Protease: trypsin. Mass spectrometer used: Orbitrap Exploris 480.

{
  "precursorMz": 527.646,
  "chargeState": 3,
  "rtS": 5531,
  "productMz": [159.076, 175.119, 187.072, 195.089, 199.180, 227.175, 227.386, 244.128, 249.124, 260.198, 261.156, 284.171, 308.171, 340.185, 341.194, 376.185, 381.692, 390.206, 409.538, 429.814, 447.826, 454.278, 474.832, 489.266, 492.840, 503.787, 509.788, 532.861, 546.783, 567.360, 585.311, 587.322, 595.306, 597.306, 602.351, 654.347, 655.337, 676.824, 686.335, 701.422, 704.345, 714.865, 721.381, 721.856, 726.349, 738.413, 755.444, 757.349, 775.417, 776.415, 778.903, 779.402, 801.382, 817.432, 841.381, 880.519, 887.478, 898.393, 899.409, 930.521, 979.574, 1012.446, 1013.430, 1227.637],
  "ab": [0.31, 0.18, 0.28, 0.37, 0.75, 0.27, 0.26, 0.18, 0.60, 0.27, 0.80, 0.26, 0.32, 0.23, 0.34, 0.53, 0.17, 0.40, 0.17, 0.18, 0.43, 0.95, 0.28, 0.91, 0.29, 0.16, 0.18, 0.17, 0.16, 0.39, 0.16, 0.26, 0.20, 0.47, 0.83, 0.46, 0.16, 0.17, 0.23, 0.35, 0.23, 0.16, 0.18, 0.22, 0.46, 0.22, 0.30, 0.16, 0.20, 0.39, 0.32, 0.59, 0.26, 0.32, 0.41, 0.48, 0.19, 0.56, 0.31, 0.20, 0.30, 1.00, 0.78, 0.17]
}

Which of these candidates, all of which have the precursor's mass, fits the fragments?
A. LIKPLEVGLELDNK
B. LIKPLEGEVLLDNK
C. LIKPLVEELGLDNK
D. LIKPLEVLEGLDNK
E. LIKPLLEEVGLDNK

B. b and y ions that find a matching peak: 5 for A, 9 for B, 4 for C, 5 for D and 4 for E.

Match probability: 99%
Annotation:
mz,ion
199.18,a2
227.18,b2
244.13,y2-NH3
261.16,y2
340.19,int. PLE
376.19,y3
489.27,y4
602.35,y5
701.42,y6
880.52,b8
887.48,y8
979.57,b9